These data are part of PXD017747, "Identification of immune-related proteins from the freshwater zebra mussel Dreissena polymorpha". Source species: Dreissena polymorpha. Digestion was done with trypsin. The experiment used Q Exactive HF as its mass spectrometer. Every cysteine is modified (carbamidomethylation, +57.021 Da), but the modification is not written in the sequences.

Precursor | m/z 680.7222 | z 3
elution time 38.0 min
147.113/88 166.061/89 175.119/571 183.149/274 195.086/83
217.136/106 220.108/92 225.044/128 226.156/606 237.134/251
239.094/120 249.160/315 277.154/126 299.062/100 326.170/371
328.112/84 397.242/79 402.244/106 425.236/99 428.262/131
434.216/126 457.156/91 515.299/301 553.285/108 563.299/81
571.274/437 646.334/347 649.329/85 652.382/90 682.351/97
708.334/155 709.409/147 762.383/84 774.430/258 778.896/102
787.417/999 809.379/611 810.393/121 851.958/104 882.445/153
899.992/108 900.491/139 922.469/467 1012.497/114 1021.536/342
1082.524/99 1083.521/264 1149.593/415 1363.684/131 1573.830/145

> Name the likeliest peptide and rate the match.
IKPKPIDVQVITHHMQR (confident, 99%)

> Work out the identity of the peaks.
175.12 [y1], 226.16 [int KP], 326.17 [int PID], 425.24 [int PIDV], 434.22 [y3], 571.27 [y4], 682.35 [y11 2+], 708.33 [y5], 778.90 [y13-NH3 2+], 787.42 [y13 2+], 809.38 [y6], 899.99 [y15 2+], 900.49 [y15 2+ isotope], 922.47 [y7], 1021.54 [y8], 1149.59 [y9], 1363.68 [y11], 1573.83 [y13]

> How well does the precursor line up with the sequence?
The error is -0.7 ppm relative to the theoretical m/z of 680.7227.

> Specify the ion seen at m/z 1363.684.
At m/z 1363.684 the ion is y11, which denotes the last 11 residues (DVQVITHHMQR), charge 1+.

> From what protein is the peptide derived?
Actin-related protein 3 (DPMN_061012, A0A9D4C722), residues 358 to 374.

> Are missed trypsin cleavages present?
Missed cleavages: none.